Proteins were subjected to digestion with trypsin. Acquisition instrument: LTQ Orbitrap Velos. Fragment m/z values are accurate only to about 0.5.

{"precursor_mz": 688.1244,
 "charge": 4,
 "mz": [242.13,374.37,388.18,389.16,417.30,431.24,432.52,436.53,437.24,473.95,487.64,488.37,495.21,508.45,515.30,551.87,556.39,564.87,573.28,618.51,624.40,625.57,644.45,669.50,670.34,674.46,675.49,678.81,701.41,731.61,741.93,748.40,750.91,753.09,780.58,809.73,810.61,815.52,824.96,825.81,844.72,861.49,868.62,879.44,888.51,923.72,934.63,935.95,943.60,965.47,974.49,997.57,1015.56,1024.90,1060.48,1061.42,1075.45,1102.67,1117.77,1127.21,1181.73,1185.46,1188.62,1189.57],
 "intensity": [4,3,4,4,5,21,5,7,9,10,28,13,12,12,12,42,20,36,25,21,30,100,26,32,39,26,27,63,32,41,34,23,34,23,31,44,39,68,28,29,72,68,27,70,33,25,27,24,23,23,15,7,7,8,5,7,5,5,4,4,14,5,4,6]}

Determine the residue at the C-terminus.
Lysine [K].

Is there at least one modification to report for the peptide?
Yes. Modification list: oxidation on M13.

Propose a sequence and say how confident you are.
ISSHIPLIIQFFM(+15.99)LQTYGQQLQK (almost certain, 99%)

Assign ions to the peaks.
y3+ +LQK = 388.18, y5+ +QQ = 644.45, y6+ +G = 701.41, y8+ +TY = 965.47, y12++ = 750.91, y14++ +QF = 888.51, b7+ = 748.40, b8+ +I = 861.49, b8++ = 431.24, b9+ +I = 974.49, b10+ +Q = 1102.67, b10++ = 551.87, b11++ +F = 625.57, b16++ = 943.60, b17++ +Y = 1024.90, b19++ +GQ = 1117.77, b20++ +Q = 1181.73, y9-H2O+ = 1075.45, y10-H2O+ = 1188.62, y10-NH3+ = 1189.57, y15-H2O++ = 935.95, b16-H2O++ = 934.63, y22+++ or y14-H2O++ = 879.44